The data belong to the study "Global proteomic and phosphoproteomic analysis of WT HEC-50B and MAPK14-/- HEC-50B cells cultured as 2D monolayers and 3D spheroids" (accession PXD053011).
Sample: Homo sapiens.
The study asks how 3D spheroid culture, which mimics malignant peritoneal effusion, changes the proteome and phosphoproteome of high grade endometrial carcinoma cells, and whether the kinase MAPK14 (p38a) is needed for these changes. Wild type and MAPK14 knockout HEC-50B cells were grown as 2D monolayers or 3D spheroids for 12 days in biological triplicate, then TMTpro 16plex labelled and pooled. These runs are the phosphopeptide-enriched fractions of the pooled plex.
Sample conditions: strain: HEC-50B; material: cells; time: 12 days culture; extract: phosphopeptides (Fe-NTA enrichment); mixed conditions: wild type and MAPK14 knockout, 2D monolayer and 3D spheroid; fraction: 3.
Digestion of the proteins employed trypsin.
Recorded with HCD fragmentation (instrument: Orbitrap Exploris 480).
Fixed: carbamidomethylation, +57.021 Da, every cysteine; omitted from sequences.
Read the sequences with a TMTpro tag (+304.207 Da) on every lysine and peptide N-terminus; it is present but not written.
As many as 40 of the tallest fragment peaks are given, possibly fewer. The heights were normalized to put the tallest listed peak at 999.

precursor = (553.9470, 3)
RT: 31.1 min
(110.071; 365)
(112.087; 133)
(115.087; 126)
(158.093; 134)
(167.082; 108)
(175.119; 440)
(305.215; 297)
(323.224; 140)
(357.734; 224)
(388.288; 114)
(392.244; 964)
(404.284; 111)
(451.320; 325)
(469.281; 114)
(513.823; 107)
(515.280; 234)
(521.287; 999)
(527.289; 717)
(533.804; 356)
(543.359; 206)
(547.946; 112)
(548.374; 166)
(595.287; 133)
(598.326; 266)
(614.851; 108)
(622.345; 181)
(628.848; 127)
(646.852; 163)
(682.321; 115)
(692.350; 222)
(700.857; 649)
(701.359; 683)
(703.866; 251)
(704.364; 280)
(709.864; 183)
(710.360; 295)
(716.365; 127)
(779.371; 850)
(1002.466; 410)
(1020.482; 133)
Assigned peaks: 112.087 immonium R-NH3, 158.093 y1-NH3, 175.119 y1, 305.215 intact tag, 357.734 b4 2+, 392.244 b5-H3PO4 2+, 404.284 b1, 521.287 p-H3PO4 3+, 543.359 b2-NH3, 547.946 p-H2O 3+, 595.287 y5, 628.848 b10-H3PO4 2+, 682.321 y6, 779.371 y7, 1002.466 y10-H3PO4
Possible identities:
1) VRPGS(ph)PSTSTMR	high
PTMs: phosphorylation on S5 | Chemical formula: C59[13C]7H116N19[15N]2O24PS | Calculated monoisotopic mass: 1658.8136 Da | Bonds covered: 6 of 11 | Organism: Homo sapiens | Measured neutral mass: 1658.819 Da | Termini: one end was not made by the enzyme